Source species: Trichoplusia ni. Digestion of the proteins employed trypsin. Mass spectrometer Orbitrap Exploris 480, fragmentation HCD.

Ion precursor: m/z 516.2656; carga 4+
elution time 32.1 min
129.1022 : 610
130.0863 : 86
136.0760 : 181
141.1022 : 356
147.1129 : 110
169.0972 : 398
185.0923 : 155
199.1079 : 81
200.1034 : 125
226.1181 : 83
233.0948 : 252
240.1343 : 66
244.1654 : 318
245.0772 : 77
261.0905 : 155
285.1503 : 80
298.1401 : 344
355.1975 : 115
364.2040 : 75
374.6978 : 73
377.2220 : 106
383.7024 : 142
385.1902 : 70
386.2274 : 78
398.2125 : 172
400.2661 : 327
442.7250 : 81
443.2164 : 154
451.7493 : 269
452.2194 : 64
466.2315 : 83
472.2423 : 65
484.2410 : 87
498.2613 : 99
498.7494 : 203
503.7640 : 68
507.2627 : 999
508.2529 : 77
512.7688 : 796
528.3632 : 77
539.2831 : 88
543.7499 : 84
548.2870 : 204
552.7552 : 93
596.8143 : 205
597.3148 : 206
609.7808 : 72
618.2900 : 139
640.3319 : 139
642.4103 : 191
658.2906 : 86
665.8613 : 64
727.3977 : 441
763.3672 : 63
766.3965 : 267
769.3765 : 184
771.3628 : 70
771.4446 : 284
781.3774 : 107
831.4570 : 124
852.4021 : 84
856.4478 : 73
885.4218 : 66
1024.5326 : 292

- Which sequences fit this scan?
  VKDEPAETPAPAEPEKEPK
Probability correct: 0.99

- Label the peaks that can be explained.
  {"y1-H2O": 129.10, "y1-NH3": 130.09, "y1": 147.11, "internal-APA": 240.13, "y2": 244.17, "b5++": 285.15, "internal-EPA": 298.14, "y3-H2O": 355.20, "y6++": 364.20, "b7++": 385.19, "y11+++": 398.21, "internal-PAPAE": 466.23, "b4": 472.24, "b9++": 484.24, "y9-H2O++": 503.76, "y9++": 512.77, "y10-H2O++": 539.28, "y10++": 548.29, "y11++": 596.81, "y11++ M+1": 597.31, "b6": 640.33, "y6": 727.40, "b7": 769.38, "b15++": 781.38, "b8-H2O": 852.40, "y7": 856.45, "y9": 1024.53}

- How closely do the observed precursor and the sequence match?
  With a calculated m/z of 516.2639, the error comes to +3.2 ppm.